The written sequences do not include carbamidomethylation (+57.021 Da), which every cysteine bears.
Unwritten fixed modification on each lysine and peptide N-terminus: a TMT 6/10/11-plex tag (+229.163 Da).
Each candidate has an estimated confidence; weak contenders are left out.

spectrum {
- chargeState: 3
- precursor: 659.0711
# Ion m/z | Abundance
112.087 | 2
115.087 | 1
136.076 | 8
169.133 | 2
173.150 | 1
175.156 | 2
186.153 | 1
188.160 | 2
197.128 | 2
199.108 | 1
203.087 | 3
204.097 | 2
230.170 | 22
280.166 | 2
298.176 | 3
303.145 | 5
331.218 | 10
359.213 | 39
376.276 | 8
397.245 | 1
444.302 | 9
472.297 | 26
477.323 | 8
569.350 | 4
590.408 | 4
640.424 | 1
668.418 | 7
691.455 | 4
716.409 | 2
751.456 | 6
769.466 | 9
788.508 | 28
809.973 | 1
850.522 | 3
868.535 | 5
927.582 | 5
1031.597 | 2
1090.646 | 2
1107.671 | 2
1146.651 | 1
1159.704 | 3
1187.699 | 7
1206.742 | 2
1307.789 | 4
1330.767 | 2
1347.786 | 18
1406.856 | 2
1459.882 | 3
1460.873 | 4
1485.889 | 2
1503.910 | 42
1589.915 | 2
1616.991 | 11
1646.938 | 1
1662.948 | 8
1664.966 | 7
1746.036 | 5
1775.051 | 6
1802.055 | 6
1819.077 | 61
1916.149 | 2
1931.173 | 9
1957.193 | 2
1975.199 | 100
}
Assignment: EIPVTVYRPTLTK
ID confidence: high, 99%
Mods: only the fixed ones; Monoisotopic mass: 1974.1919 Da; Precursor mass error: -0.2 ppm; Matched intensity: 72%; Protein match: Isoform 3 of Periostin (POSTN, Q15063-3); Protein's organism: Homo sapiens
Peak identities:
precursor+ 1975.199
y11+ 1503.910
b1+ 359.213
y5+ 788.508
b2+ 472.297
tag ion 230.170
y12+ 1616.991
a1+ 331.218
a2+ 444.302
b5+ 769.466
imm. Y 136.076
y2+ 477.323
y1+ 376.276
b8+ 1187.699
b4+ 668.418
b5-H2O+ 751.456
y6-NH3+ 927.582
b6+ 868.535
b3+ 569.350
y3+ 590.408
y9+ 1307.789
y4+ 691.455
a8+ 1159.704
b6-H2O+ 850.522
int. PVT 298.176
y7-NH3+ 1090.646
int. PVT-H2O 280.166
int. PV-CO 169.133
y8+ 1206.742
y10+ 1406.856
int. PVTVYR 716.409
int. PV 197.128
y7+ 1107.671
imm. R-NH3 112.087
b7+ 1031.597
y11-H2O+ 1485.889
int. PVTV 397.245
int. PT 199.108
a4+ 640.424

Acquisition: Species: Homo sapiens. The sample: material: esophageal biopsy; multiplexed: Barrett's esophagus, paired adjacent normal and non-Barrett's control biopsies. Protease used: trypsin. Analysis was carried out on Q Exactive HF-X. Fragment peaks have been charge-reduced to 1+ wherever their charge could be determined.